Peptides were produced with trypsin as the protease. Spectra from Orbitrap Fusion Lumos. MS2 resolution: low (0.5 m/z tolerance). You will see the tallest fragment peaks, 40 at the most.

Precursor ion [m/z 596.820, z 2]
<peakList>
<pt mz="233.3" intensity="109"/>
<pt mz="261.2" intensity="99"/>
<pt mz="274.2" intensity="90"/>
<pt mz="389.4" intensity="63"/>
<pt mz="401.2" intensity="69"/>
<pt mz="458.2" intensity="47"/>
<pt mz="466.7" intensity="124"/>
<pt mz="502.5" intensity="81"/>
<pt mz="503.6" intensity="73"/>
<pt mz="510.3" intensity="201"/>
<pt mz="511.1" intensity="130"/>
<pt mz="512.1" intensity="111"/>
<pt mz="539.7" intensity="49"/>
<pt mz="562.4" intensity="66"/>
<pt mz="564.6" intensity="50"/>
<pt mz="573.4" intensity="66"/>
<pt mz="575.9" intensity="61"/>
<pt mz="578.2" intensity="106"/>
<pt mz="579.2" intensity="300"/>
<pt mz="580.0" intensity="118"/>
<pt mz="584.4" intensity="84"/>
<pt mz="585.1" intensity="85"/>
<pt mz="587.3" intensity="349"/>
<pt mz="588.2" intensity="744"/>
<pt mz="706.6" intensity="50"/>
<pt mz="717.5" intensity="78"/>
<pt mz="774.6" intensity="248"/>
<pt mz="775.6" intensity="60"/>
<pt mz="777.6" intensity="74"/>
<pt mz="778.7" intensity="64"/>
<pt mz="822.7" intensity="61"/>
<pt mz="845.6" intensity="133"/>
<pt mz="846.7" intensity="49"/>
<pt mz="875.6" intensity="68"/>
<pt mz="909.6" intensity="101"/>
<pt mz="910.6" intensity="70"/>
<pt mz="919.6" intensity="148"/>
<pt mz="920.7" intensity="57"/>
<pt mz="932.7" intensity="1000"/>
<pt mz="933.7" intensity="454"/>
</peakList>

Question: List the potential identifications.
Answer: FISAGNTLDVR
ID confidence: very strong

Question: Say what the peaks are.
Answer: y(9) 932.7; prec-18^2 588.2; y(9)+i 933.7; y(7) 774.6; b(9) 919.6; y(8) 845.6; a(2) 233.3; b(2) 261.2; y(2) 274.2; y(4) 502.5; y(6) 717.5; b(4)-18 401.2; b(6)-17 573.4; a(6) 562.4; y(3) 389.4; y(7)+i 775.6; b(9)+i 920.7; y(8)+i 846.7

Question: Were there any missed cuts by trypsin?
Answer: No missed cleavages.

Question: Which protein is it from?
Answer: Cytochrome P450-dependent monooxygenase (B2XCI4), residues 429 to 439; it is shared, with other genes numbering 2.

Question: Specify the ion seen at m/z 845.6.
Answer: m/z 845.6 represents y(8), namely the last 8 residues (AGNTLDVR), charge 1+.